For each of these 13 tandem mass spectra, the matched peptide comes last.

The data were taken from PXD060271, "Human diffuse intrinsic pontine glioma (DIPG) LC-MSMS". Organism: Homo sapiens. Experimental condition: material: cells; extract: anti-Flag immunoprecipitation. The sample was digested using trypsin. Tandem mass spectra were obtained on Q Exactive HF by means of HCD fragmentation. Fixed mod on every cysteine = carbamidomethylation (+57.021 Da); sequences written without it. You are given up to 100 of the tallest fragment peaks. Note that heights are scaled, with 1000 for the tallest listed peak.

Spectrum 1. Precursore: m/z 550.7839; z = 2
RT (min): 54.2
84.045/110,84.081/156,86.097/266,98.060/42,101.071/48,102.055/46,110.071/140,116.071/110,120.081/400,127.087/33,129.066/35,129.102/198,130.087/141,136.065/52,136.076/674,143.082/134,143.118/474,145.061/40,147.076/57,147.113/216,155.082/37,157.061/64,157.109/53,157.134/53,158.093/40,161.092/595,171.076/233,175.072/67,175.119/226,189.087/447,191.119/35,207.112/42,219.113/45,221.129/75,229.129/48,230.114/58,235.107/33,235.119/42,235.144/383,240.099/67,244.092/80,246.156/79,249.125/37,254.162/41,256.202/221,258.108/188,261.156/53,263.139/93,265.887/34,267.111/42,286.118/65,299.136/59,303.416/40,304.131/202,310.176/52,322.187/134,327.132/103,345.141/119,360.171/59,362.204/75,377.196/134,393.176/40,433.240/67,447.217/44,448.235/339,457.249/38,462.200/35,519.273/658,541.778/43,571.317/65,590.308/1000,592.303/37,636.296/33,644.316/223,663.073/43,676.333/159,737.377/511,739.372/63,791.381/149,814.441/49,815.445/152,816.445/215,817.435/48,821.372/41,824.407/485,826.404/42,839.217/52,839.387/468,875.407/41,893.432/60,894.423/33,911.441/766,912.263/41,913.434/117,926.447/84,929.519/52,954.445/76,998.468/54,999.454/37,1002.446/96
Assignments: {"y1": 147.113, "y2": 310.176, "y3": 457.249, "b2": 254.162, "b5": 644.316, "b6": 791.381, "b7": 954.445, "y1-H2O": 129.102, "y1-NH3": 130.087, "y7-H2O": 926.447, "prec-H2O++": 541.778, "imm. Q-NH3": 84.045, "imm. K-NH3": 84.081, "imm. Q": 101.071, "imm. F": 120.081, "imm. Y": 136.076}
Putative IDs:
1. RPFQDFYK 90%

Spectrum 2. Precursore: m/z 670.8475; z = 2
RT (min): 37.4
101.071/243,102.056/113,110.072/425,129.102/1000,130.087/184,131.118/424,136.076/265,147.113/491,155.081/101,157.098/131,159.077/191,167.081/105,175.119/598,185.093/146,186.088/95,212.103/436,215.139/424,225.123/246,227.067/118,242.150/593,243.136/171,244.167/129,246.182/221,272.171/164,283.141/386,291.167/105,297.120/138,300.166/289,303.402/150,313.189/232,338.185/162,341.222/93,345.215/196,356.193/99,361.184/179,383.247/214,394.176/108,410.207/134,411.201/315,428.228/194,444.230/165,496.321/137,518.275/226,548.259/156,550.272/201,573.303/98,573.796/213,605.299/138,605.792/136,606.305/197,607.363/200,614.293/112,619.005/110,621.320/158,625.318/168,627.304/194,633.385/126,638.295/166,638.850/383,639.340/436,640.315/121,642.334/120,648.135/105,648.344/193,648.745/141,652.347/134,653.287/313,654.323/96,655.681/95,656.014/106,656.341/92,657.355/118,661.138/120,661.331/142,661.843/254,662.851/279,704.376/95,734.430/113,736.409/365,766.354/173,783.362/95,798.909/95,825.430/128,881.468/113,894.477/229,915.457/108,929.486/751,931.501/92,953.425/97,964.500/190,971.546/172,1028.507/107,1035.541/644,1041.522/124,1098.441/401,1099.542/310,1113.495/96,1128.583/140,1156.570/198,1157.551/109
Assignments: {"y1": 147.113, "y2": 246.182, "y3": 383.247, "y4": 496.321, "y5": 633.385, "y6": 734.430, "y7": 881.468, "y8": 1028.507, "y9": 1099.542, "y9++": 550.272, "y10++": 614.293, "b2": 242.150, "b3": 313.189, "b9++": 548.259, "y1-H2O": 129.102, "y1-NH3": 130.087, "y8-CH4SO": 964.500, "y9-CH4SO": 1035.541, "y9-CH4SO++": 518.275, "y10-H2O++": 605.299, "y10-NH3++": 605.792, "b2-NH3": 225.123, "prec-CH4SO++": 638.850, "prec-H2O++": 661.843, "imm. Q": 101.071, "imm. H": 110.072}
Putative IDs:
1. LQAM(+15.99)M(+15.99)THLHVK 99%

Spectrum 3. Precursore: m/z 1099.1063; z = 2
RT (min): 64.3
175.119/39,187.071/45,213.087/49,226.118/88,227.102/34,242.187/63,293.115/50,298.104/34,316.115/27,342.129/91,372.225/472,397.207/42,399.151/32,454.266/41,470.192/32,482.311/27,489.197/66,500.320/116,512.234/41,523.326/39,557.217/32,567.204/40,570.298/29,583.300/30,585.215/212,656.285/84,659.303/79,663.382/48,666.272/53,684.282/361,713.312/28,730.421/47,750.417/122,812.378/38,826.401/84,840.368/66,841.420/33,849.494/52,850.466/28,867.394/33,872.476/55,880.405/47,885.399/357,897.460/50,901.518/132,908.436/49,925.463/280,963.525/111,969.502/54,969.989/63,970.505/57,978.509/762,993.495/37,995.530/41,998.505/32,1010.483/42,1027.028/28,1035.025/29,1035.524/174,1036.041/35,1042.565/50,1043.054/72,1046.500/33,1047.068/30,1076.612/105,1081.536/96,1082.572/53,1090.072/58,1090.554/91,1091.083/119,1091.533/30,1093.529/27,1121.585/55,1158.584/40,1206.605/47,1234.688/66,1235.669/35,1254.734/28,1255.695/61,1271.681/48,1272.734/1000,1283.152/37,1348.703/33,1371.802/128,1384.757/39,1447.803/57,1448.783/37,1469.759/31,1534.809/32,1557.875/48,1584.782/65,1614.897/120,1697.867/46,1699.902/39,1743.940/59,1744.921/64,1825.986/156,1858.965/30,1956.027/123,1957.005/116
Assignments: {"y3": 372.225, "y4": 500.320, "y5": 663.382, "y6": 750.417, "y7": 849.494, "y8": 963.525, "y9": 1076.612, "y11": 1272.734, "y12": 1371.802, "y14": 1557.875, "y15": 1614.897, "y16": 1743.940, "y16++": 872.476, "y17": 1858.965, "y18": 1956.027, "y18++": 978.509, "y19++": 1042.565, "b2": 242.187, "b4": 454.266, "b5": 583.300, "b8": 826.401, "b9": 925.463, "b11": 1121.585, "b12": 1234.688, "b13": 1348.703, "b14": 1447.803, "b15": 1534.809, "b16": 1697.867, "b17": 1825.986, "y4-H2O": 482.311, "y11-H2O": 1254.734, "y11-NH3": 1255.695, "y18-H2O++": 969.502, "y18-NH3++": 969.989, "b9-NH3": 908.436, "prec-H2O++": 1090.072, "int(EG)": 187.071, "int(PD)": 213.087, "int(PQ)": 226.118, "int(PDE)": 342.129, "int(PDEG)": 399.151, "int(PVLNV)": 523.326, "int(PDEGGE)": 585.215}
Putative IDs:
1. LKPDEGGEVPVLNVSYKPQK 99%

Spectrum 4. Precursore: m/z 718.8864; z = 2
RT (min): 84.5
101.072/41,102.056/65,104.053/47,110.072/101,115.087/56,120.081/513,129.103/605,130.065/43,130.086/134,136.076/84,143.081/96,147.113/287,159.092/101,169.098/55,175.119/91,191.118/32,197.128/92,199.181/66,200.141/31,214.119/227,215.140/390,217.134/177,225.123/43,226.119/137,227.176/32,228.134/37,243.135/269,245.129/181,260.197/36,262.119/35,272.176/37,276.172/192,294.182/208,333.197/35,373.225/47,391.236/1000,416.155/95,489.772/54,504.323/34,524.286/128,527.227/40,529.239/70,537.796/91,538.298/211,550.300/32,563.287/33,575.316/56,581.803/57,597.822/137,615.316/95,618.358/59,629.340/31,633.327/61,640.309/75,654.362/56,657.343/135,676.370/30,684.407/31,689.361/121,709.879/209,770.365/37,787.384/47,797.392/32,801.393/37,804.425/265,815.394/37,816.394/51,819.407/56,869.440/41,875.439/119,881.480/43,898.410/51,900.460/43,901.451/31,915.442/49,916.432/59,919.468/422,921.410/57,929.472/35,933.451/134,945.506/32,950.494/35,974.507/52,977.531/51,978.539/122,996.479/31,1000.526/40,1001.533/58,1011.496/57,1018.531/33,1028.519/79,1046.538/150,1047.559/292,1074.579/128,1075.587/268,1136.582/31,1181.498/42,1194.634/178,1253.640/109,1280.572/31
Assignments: {"y1": 147.113, "y2": 294.182, "y3": 391.236, "y4": 504.323, "y5": 618.358, "y7": 919.468, "y8": 1047.559, "y8++": 524.286, "y9": 1194.634, "y9++": 597.822, "y10++": 654.362, "b2": 243.135, "b5": 633.327, "b6": 819.407, "b7": 933.451, "b8": 1046.538, "y1-H2O": 129.103, "y1-NH3": 130.086, "y2-H2O": 276.172, "y3-H2O": 373.225, "y7-H2O": 901.451, "b2-H2O": 225.123, "b5-H2O": 615.316, "b6-H2O": 801.393, "b7-H2O": 915.442, "b7-NH3": 916.432, "b8-H2O": 1028.519, "b9-H2O++": 563.287, "a1": 102.056, "a2": 215.140, "prec-H2O++": 709.879, "int(NI-CO)": 200.141, "int(PF-CO)": 217.134, "int(NI)": 228.134, "int(PF)": 245.129, "int(DWN)": 416.155, "int(DWNI)": 529.239, "imm. F": 120.081, "imm. W": 159.092}
Putative IDs:
1. ELFKDWNIPFK 99%

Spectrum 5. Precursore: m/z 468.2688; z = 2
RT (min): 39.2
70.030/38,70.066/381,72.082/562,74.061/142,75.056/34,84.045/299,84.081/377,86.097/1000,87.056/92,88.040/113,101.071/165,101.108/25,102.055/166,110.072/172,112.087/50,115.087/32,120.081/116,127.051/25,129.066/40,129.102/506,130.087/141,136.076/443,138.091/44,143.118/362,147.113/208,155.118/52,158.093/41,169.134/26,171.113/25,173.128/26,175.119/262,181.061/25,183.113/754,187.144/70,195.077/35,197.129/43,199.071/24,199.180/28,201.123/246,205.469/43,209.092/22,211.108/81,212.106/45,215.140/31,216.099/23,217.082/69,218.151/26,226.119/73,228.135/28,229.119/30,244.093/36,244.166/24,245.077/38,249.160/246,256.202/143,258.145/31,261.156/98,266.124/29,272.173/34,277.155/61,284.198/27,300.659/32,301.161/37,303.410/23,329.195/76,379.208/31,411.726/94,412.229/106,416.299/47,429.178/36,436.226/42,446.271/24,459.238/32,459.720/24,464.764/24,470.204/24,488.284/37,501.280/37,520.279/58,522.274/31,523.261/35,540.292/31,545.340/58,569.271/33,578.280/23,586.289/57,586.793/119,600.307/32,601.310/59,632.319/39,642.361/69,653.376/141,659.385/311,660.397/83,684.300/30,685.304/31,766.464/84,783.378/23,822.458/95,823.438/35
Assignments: {"y1": 175.119, "y3": 416.299, "y4": 545.340, "y5": 659.385, "y6++": 411.726, "b2": 277.155, "y1-NH3": 158.093, "y5-NH3": 642.361, "a2": 249.160, "imm. E-H2O": 84.045, "imm. K-NH3": 84.081, "imm. L/I": 86.097, "imm. N": 87.056, "imm. K": 101.108, "imm. E": 102.055, "imm. R-NH3": 112.087, "imm. Y": 136.076}
Putative IDs:
1. LYNELKR 98%

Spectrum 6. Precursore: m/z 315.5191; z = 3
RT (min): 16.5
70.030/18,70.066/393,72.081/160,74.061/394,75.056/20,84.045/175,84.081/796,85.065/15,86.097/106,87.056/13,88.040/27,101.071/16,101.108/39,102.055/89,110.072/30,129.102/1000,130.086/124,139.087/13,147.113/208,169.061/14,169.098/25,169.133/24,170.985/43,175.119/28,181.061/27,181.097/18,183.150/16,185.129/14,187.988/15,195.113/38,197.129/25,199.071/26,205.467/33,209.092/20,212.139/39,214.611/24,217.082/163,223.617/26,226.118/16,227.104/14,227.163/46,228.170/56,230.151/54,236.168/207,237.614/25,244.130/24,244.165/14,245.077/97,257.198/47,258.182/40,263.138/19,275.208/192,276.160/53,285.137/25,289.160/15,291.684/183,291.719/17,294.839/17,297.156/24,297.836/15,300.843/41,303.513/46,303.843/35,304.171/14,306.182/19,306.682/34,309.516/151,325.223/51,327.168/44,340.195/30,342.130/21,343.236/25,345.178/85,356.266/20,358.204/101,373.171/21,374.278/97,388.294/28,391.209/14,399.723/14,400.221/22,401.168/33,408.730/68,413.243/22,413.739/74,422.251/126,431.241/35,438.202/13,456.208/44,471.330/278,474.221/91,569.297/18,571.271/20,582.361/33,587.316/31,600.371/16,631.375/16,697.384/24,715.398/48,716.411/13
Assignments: {"y1": 147.113, "y1++": 74.061, "y2": 275.208, "y3": 374.278, "y4": 471.330, "y4++": 236.168, "y5": 600.371, "y6": 715.398, "y6++": 358.204, "y7++": 422.251, "b2": 230.151, "b3": 345.178, "b4": 474.221, "b4++": 237.614, "b5": 571.271, "b7++": 399.723, "y1-H2O": 129.102, "y1-NH3": 130.086, "y2-H2O": 257.198, "y2-NH3": 258.182, "y3-H2O": 356.266, "y5-H2O": 582.361, "y5-H2O++": 291.684, "y6-H2O": 697.384, "y7-H2O++": 413.243, "y7-NH3++": 413.739, "b2-H2O": 212.139, "b3-H2O": 327.168, "b4-H2O": 456.208, "b7-NH3++": 391.209, "prec-H2O+++": 309.516, "int(PV-CO)": 169.133, "int(PV)": 197.129, "int(EP-H2O)": 209.092, "int(DE-CO)": 217.082, "int(EP)": 227.104, "int(VK)": 228.170, "int(KD)": 244.130, "int(DE)": 245.077, "int(PVK)": 325.223, "int(DEP)": 342.130, "int(KDE)": 373.171, "imm. P": 70.066, "imm. V": 72.081, "imm. E-H2O": 84.045, "imm. K-NH3": 84.081, "imm. D": 88.040, "imm. K": 101.108, "imm. E": 102.055}
Putative IDs:
1. TKDEPVKK 99%

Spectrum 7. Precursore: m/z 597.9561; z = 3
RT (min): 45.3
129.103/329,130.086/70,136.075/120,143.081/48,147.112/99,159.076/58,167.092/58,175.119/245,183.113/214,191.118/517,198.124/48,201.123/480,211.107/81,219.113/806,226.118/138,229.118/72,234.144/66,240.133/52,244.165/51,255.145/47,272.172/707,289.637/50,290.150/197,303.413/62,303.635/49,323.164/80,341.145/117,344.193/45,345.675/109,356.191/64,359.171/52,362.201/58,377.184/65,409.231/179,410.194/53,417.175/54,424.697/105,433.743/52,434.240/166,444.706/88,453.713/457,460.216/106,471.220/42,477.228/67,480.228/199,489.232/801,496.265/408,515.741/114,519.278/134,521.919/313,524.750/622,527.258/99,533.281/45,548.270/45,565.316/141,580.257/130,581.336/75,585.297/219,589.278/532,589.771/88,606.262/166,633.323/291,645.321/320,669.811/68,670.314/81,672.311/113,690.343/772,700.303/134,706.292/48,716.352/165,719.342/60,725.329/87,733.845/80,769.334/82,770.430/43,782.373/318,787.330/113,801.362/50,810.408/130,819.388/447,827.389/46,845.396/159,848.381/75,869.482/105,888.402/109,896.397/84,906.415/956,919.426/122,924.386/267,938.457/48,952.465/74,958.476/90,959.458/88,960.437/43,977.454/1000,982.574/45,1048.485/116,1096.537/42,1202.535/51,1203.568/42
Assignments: {"y1": 147.112, "y2": 234.144, "y3": 362.201, "y4": 477.228, "y5": 548.270, "y6": 645.321, "y6++": 323.164, "y7": 716.352, "y8": 845.396, "y9": 958.476, "y12++": 669.811, "y13++": 733.845, "y14++": 782.373, "y14+++": 521.919, "b2": 229.118, "y1-H2O": 129.103, "y1-NH3": 130.086, "y3-H2O": 344.193, "y8-H2O": 827.389, "y13-NH3++": 725.329, "b2-H2O": 211.107, "a2": 201.123, "y12++ 13C": 670.314}
Putative IDs:
1. EVPQDQHLEAPADQSK 90%

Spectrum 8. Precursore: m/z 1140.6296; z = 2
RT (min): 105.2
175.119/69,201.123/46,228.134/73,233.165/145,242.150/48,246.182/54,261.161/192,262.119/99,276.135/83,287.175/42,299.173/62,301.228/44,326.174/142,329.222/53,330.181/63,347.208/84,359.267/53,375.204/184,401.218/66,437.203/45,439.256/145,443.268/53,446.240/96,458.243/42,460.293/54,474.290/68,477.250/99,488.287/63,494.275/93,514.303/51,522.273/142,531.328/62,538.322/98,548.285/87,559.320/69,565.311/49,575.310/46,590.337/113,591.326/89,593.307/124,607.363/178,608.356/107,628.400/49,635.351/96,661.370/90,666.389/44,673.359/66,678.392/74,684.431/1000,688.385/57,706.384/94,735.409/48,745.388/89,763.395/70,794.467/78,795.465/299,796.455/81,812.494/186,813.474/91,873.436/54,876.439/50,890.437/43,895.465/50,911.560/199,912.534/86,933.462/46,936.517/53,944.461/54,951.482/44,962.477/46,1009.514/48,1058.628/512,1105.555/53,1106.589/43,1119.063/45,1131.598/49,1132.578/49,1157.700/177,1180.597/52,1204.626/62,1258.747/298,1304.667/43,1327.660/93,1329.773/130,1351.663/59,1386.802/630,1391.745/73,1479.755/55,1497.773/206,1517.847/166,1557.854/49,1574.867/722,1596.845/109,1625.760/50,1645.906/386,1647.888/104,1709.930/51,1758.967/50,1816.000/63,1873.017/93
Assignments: {"y2": 246.182, "y3": 359.267, "y4": 474.290, "y6": 684.431, "y7": 812.494, "y8": 911.560, "y9": 1058.628, "y10": 1157.700, "y11": 1258.747, "y12": 1329.773, "y13": 1386.802, "y14": 1517.847, "y15": 1574.867, "y16": 1645.906, "y18": 1816.000, "y19": 1873.017, "b2": 261.161, "b5": 522.273, "b6": 635.351, "b10": 951.482, "b16": 1596.845, "y7-NH3": 795.465, "y15-NH3": 1557.854, "b7-H2O": 688.385, "b9-H2O": 876.439, "b10-H2O": 933.462, "b12-H2O": 1105.555, "b13-H2O": 1204.626, "a2": 233.165, "a5": 494.275, "a6": 607.363, "int(TV)": 201.123, "int(VQ)": 228.134, "int(GLA)": 242.150, "int(FGG)": 262.119, "int(GGLA)": 299.173, "int(PLD)": 326.174, "int(FVQ)": 375.204, "int(PLDL)": 439.256, "int(PLDLV)": 538.322}
Putative IDs:
1. FLFGGLAGMGATVFVQPLDLVK 99%

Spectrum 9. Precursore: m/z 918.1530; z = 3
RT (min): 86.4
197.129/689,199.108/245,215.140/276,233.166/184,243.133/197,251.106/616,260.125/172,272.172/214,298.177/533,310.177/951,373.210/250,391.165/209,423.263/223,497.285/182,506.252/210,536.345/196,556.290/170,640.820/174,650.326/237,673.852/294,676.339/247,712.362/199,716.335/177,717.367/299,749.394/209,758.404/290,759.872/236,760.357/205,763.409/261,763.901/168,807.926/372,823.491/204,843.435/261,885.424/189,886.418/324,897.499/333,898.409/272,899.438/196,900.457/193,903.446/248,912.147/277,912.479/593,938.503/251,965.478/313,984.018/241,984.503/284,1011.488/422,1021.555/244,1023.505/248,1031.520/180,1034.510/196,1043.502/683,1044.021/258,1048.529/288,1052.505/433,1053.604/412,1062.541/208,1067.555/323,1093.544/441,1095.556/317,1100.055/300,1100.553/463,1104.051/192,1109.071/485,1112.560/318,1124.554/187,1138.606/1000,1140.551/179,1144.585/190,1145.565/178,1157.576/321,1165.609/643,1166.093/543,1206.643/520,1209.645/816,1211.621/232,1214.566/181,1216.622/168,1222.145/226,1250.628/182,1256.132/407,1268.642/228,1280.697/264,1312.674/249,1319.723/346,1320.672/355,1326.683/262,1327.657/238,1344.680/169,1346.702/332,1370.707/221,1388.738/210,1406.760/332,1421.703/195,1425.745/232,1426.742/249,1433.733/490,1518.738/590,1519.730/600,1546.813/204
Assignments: {"y2": 310.177, "y3": 423.263, "y4": 536.345, "y7": 823.491, "y8": 938.503, "y9": 1067.555, "y10": 1138.606, "y11": 1209.645, "y12": 1346.702, "y12++": 673.852, "y13": 1433.733, "y13++": 717.367, "y14": 1546.813, "y18++": 984.018, "y19++": 1048.529, "y20++": 1112.560, "y23++": 1256.132, "y24++": 1312.674, "b10": 1093.544, "b11": 1206.643, "b12": 1319.723, "b13": 1406.760, "b15++": 807.926, "b16++": 843.435, "b18++": 965.478, "b20++": 1052.505, "b21++": 1109.071, "b22++": 1165.609, "b23++": 1222.145, "y20-NH3++": 1104.051, "b13-H2O": 1388.738, "b14-H2O++": 763.409, "b14-NH3++": 763.901, "b17-NH3++": 899.438, "b20-H2O++": 1043.502, "b20-NH3++": 1044.021, "b21-H2O++": 1100.055, "b21-NH3++": 1100.553, "prec-H2O+++": 912.147, "prec-NH3+++": 912.479}
Putative IDs:
1. KLSSLQEGSYLLSHAAEDSSLLIYK 99%

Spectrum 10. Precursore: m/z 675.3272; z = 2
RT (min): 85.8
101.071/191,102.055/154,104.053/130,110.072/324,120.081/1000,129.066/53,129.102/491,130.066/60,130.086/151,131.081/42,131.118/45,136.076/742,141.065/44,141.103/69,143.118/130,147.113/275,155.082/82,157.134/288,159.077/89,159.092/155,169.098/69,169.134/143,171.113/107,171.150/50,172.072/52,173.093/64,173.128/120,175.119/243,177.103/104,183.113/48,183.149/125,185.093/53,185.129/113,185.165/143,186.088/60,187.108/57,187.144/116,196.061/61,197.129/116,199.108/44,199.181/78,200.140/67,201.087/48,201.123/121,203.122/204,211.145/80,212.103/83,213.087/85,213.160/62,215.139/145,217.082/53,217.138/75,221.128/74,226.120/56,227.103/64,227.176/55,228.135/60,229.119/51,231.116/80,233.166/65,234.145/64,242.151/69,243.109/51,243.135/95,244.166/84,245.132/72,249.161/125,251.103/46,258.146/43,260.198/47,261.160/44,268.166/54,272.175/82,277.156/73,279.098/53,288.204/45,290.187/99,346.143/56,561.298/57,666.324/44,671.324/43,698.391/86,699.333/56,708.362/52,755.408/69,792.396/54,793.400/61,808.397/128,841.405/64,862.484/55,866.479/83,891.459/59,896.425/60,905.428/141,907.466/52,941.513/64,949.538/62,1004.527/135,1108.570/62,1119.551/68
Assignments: {"y1": 147.113, "y7": 808.397, "y8": 907.466, "y9": 1004.527, "y10": 1119.551, "b2": 231.116, "b3": 346.143, "y1-H2O": 129.102, "y1-NH3": 130.086, "a2": 203.122, "prec-H2O++": 666.324, "imm. E": 102.055, "imm. M": 104.053, "imm. F": 120.081, "imm. W": 159.092}
Putative IDs:
1. MVDPVGFAEAWK 90%

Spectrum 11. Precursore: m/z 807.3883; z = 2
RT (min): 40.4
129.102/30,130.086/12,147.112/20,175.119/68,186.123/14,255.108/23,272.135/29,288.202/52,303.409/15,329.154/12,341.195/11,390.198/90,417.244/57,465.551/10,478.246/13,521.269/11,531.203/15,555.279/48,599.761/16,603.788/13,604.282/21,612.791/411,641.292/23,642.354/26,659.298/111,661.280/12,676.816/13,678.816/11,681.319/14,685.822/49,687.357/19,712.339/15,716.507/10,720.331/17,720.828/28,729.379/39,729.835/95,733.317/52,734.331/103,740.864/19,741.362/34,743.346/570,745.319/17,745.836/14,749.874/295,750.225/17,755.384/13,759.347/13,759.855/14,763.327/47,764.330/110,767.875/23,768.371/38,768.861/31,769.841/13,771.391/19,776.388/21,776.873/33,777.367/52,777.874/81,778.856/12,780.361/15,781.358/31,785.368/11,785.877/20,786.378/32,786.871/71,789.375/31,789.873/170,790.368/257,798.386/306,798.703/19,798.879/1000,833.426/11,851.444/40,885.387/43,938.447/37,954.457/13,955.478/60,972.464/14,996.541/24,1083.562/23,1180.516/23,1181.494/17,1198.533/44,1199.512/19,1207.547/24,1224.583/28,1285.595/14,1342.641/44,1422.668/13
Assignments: {"y1": 147.112, "y4": 390.198, "y7": 659.298, "y9": 885.387, "y12": 1285.595, "y13": 1342.641, "y14++": 749.874, "b2": 272.135, "b3": 329.154, "b6": 729.379, "b8": 955.478, "b8++": 478.246, "b10++": 555.279, "b11": 1224.583, "b11++": 612.791, "b12++": 641.292, "b14++": 734.331, "y1-H2O": 129.102, "y1-NH3": 130.086, "y14-H2O++": 740.864, "y14-NH3++": 741.362, "b2-NH3": 255.108, "b6-NH3": 712.339, "b8-NH3": 938.447, "b11-NH3": 1207.547, "b11-H2O++": 603.788, "b11-NH3++": 604.282, "prec-H2O++": 798.386, "prec-NH3++": 798.879}
Putative IDs:
1. DRGPFRPEPGDGGEK 99%

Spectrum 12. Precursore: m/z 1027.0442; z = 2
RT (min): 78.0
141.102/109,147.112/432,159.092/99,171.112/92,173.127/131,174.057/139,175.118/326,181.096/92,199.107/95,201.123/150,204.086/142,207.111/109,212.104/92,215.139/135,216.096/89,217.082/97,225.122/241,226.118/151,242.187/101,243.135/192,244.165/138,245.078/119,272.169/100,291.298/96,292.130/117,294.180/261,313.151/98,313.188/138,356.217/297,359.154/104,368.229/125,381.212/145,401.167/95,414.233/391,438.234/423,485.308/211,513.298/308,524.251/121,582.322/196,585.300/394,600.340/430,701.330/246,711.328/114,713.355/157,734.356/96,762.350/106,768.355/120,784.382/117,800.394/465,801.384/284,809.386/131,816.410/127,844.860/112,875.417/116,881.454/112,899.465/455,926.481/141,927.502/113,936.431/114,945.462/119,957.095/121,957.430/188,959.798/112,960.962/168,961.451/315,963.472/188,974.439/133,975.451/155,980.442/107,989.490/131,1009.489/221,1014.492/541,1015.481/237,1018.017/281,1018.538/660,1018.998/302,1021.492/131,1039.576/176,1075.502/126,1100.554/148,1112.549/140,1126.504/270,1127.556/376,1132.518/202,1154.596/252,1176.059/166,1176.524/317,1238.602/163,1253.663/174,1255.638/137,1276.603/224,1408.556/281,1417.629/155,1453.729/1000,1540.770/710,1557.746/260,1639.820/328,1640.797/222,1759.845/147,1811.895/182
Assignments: {"y1": 147.112, "y2": 294.180, "y3": 381.212, "y4": 438.234, "y5": 585.300, "y6": 713.355, "y7": 800.394, "y8": 899.465, "y9": 1014.492, "y10": 1127.556, "y11": 1255.638, "y13": 1453.729, "y14": 1540.770, "y15": 1639.820, "y17": 1811.895, "b2": 242.187, "b4": 414.233, "b5": 513.298, "b6": 600.340, "b9": 926.481, "b10": 1039.576, "b11": 1154.596, "b12": 1253.663, "y8-H2O": 881.454, "y11-NH3": 1238.602, "b6-H2O": 582.322, "b18-NH3++": 945.462, "a5": 485.308, "prec-H2O++": 1018.017, "prec-NH3++": 1018.538, "int(LG)": 171.112, "int(PT-H2O)": 181.096, "int(PT)": 199.107, "int(SQ)": 216.096, "int(FGS)": 292.130, "int(GDVS)": 359.154}
Putative IDs:
1. KLGDVSPTQIDVSQFGSFK 90%

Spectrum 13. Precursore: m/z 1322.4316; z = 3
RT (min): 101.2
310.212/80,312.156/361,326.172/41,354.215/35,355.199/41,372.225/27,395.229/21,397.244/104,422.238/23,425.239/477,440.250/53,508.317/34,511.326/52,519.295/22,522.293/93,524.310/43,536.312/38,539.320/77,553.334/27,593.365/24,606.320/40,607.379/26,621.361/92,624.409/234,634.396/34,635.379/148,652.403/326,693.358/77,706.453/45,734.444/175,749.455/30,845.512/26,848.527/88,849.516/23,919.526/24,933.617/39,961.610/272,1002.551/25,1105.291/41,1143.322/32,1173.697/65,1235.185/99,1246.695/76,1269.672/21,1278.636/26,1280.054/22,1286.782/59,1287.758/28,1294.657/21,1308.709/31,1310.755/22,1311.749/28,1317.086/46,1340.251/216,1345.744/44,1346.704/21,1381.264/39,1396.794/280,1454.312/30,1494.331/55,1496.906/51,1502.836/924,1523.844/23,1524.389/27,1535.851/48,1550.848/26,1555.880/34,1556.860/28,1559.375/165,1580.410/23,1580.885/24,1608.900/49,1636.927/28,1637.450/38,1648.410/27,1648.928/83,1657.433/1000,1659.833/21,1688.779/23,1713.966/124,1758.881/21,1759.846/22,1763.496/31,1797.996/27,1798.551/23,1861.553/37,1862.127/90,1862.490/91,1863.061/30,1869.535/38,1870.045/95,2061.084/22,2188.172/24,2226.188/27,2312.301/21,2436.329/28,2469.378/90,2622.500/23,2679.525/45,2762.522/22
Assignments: {"y3": 372.225, "y4": 519.295, "y5": 606.320, "y6": 693.358, "y8": 919.526, "y12": 1345.744, "y14": 1555.880, "y19": 2188.172, "y22": 2469.378, "y22++": 1235.185, "y24": 2679.525, "y24++": 1340.251, "y25++": 1396.794, "y26++": 1454.312, "y27++": 1502.836, "y28++": 1559.375, "y29++": 1608.900, "y30++": 1657.433, "y31++": 1713.966, "y32++": 1763.496, "y34++": 1869.535, "b4": 440.250, "b5": 539.320, "b6": 652.403, "b7": 749.455, "b8": 848.527, "b9": 961.610, "b11": 1173.697, "b12": 1286.782, "b14": 1496.906, "b24++": 1310.755, "b28++": 1523.844, "b29++": 1580.410, "b30++": 1636.927, "b34++": 1861.553, "y3-H2O": 354.215, "y3-NH3": 355.199, "y27-NH3++": 1494.331, "y28-NH3++": 1550.848, "y30-H2O++": 1648.410, "y30-NH3++": 1648.928, "b4-H2O": 422.238, "b5-NH3": 522.293, "b6-H2O": 634.396, "b6-NH3": 635.379, "a5": 511.326, "a6": 624.409, "a9": 933.617, "int(VLP)": 310.212, "int(VPD)": 312.156, "int(LPD)": 326.172, "int(PLPS)": 395.229, "int(PDVL)": 425.239, "int(PLPSL)": 508.317, "int(PDLPL)": 536.312, "int(PDVLPV)": 621.361, "y34++ 13C": 1870.045}
Putative IDs:
1. KVPDVLPVLPDLPLPAIQANYRPLPSLELISSFQPK 99%